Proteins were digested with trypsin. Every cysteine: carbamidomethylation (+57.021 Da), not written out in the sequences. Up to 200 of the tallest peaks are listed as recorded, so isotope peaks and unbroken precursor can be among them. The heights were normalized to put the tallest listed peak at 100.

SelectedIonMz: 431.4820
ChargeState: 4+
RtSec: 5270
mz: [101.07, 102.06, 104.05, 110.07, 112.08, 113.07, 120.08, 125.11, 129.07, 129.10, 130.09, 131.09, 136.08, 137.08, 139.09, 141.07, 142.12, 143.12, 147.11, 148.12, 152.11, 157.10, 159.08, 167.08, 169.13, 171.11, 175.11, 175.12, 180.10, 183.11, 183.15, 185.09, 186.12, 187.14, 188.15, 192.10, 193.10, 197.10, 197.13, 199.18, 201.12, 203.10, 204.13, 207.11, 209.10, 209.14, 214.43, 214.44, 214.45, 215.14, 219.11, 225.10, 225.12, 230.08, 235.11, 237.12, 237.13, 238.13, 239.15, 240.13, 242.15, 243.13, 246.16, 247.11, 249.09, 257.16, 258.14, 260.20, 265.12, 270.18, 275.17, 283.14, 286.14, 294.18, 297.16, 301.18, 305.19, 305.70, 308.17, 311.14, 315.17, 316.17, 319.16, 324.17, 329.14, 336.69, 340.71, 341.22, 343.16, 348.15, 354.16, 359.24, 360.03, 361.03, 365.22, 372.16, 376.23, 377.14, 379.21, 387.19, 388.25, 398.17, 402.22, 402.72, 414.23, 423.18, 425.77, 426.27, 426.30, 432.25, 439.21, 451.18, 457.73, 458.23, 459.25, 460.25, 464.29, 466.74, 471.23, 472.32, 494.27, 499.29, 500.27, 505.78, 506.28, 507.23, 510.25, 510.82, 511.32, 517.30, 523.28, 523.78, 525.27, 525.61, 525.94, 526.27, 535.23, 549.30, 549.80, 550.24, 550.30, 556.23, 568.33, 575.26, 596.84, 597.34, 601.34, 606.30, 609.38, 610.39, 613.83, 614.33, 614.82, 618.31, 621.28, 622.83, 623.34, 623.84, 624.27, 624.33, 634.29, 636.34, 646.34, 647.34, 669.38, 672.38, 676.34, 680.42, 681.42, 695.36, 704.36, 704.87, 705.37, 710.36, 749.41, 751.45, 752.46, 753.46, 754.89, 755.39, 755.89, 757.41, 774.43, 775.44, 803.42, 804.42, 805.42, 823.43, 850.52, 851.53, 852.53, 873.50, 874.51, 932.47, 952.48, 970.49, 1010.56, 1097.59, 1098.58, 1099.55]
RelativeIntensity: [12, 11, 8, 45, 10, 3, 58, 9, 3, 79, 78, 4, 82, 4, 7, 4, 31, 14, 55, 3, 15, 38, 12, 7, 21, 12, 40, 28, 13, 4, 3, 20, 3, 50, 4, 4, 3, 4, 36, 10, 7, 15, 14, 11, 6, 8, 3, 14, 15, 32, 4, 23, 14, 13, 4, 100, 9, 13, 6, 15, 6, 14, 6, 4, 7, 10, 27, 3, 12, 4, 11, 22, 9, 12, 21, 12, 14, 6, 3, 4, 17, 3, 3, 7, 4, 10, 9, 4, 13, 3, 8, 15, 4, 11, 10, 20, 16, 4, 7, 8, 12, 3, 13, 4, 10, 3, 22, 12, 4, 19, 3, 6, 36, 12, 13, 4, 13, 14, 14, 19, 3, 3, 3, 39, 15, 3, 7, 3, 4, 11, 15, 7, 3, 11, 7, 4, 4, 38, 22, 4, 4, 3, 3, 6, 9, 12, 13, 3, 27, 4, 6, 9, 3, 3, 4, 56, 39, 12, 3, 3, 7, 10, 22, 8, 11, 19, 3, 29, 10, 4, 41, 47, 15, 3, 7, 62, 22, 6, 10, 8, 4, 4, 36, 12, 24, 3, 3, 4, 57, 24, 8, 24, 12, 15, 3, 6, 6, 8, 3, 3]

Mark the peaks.
147.11 (y1 +K), 275.17 (y2 +Q), 388.25 (y3 +L), 517.30 (y4 +E), 646.34 (y5 +E), 774.43 (y6 +K), 873.50 (y7 +V), 1010.56 (y8 +H), 505.78 (y8++), 1097.59 (y9 +S), 549.30 (y9++), 622.83 (y10++ +F), 704.36 (y11++ +Y), 754.89 (y12++ +T), 215.14 (b2 +LT), 129.10 (y1-H2O), 130.09 (y1-NH3), 257.16 (y2-H2O), 258.14 (y2-NH3), 499.29 (y4-H2O), 500.27 (y4-NH3), 757.41 (y6-NH3), 379.21 (y6-NH3++), 613.83 (y10-H2O++), 695.36 (y11-H2O++), 197.13 (b2-H2O), 187.14 (a2), 324.17 (int(SHV)), 372.16 (int(FSH)), 387.19 (int(KEE)), 398.17 (int(YFS)), 471.23 (int(FSHV)), 494.27 (int(HVKE)), 535.23 (int(YFSH)), 101.07 (immonium Q), 102.06 (immonium E), 110.07 (immonium H), 120.08 (immonium F), 136.08 (immonium Y), 131.09 (y1-NH3 isotope), 137.08 (immonium Y isotope), 148.12 (y1 isotope), 188.15 (a2 isotope), 506.28 (y8++ isotope), 549.80 (y9++ isotope), 550.30 (y9++ 2nd isotope), 614.33 (y10-H2O++ isotope), 614.82 (y10-H2O++ 2nd isotope), 623.34 (y10++ isotope), 623.84 (y10++ 2nd isotope), 647.34 (y5 isotope), 704.87 (y11++ isotope), 705.37 (y11++ 2nd isotope), 755.39 (y12++ isotope), 755.89 (y12++ 2nd isotope), 775.44 (y6 isotope), 874.51 (y7 isotope)

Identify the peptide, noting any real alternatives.
1) LTTYFSHVKEELQK 99%
Apparently also in the isolation window: VGDGIVAAHIIAR (3+, m/z 431.25): 157.10 (b2), 175.12 (y1), 246.16 (y2), 329.14 (b4), 359.24 (y3), 472.32 (y4), 609.38 (y5), 680.42 (y6), 751.45 (y7), 850.52 (y8)